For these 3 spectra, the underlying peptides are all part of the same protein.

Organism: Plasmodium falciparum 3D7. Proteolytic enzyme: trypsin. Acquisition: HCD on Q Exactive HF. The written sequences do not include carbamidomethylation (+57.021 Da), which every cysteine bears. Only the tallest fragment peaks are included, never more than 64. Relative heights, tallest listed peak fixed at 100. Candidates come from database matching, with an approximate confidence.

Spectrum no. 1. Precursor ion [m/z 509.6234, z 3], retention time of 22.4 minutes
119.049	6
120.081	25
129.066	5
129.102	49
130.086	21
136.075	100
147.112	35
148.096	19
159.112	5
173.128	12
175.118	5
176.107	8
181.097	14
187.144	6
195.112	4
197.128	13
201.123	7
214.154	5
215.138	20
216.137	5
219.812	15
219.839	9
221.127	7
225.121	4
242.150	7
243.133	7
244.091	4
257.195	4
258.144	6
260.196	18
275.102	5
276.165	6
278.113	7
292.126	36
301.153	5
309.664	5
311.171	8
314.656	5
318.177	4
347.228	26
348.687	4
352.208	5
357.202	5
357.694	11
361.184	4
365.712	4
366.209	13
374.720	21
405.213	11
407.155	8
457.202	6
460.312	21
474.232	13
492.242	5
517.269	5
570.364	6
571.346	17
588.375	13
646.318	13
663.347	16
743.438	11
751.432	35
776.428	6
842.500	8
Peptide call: KKYNEIYQLSIK (99%)
What each peak is:
b2(2+)	129.102
y1-NH3	130.086
imm(Y)	136.075
y1	147.112
LS-CO internal	173.128
LS internal	201.123
QL-CO internal	214.154
EI-CO internal	215.138
EI-H2O internal	225.121
QL internal	242.150
EI internal	243.133
NE internal	244.091
b2	257.195
y2	260.196
YN internal	278.113
YQ internal	292.126
y3	347.228
IYQ internal	405.213
YNE internal	407.155
y4	460.312
YQLS internal	492.242
y5-H2O	570.364
y5-NH3	571.346
y5	588.375
b5-NH3	646.318
b5	663.347
y6	751.432
b6	776.428

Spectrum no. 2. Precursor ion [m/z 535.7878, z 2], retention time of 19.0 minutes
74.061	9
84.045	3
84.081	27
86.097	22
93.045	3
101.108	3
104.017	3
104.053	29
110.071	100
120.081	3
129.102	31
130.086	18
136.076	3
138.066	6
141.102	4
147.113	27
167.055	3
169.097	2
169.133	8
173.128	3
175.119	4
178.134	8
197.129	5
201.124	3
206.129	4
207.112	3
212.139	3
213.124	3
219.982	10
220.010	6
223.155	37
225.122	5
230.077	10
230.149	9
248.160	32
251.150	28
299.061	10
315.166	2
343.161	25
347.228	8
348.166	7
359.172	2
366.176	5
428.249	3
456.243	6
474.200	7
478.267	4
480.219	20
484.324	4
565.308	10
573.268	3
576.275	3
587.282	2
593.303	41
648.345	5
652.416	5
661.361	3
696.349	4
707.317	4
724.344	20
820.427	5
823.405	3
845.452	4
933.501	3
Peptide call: HLDNLMVTK (99%)
What each peak is:
imm(T)	74.061
imm(K-NH3)	84.081
imm(L/I)	86.097
imm(K)	101.108
imm(M)	104.053
imm(H)	110.071
y1-H2O	129.102
y1-NH3	130.086
y1	147.113
VT-CO internal	173.128
VT internal	201.124
a2	223.155
DN internal	230.077
y2-H2O	230.149
y2	248.160
b2	251.150
LDN internal	343.161
y3	347.228
b3-H2O	348.166
NLM internal	359.172
b3	366.176
LDNL internal	456.243
DNLM internal	474.200
y4	478.267
b4	480.219
a5	565.308
b5-NH3	576.275
b5	593.303
a6	696.349
b6-NH3	707.317
b6	724.344
y7	820.427
b7	823.405
y8	933.501

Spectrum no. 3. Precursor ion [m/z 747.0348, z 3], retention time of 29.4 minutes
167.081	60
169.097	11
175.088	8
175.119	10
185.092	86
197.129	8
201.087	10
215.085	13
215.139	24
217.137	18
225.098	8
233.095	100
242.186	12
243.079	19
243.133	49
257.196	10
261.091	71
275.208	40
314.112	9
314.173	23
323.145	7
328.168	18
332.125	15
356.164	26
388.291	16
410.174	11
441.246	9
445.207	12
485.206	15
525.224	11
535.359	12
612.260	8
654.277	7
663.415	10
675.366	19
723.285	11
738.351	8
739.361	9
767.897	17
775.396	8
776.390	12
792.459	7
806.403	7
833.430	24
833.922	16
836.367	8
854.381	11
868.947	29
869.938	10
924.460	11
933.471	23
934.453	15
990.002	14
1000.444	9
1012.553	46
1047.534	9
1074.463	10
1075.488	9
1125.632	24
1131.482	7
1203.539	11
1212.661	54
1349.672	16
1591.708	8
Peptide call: EMIEAMGGAHSIGYEQFLKK (99%)
What each peak is:
EA internal	201.087
IE-CO internal	215.139
HS internal	225.098
a2	233.095
LK internal	242.186
b2-H2O	243.079
IE internal	243.133
y2-H2O	257.196
b2	261.091
y2	275.208
IEA internal	314.173
GGAH internal	323.145
EAM internal	332.125
b3-H2O	356.164
y3	388.291
b4-H2O	485.206
y4	535.359
y5	663.415
y11(2+)	675.366
y14(2+)	767.897
y6	792.459
y15(2+)	833.430
y16(2+)	868.947
y17-H2O(2+)	924.460
y17(2+)	933.471
y18(2+)	990.002
y8	1012.553
y9	1125.632
y10	1212.661

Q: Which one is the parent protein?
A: phosphatidylinositol 3-kinase (PF3D7_0515300, Q8I3V5).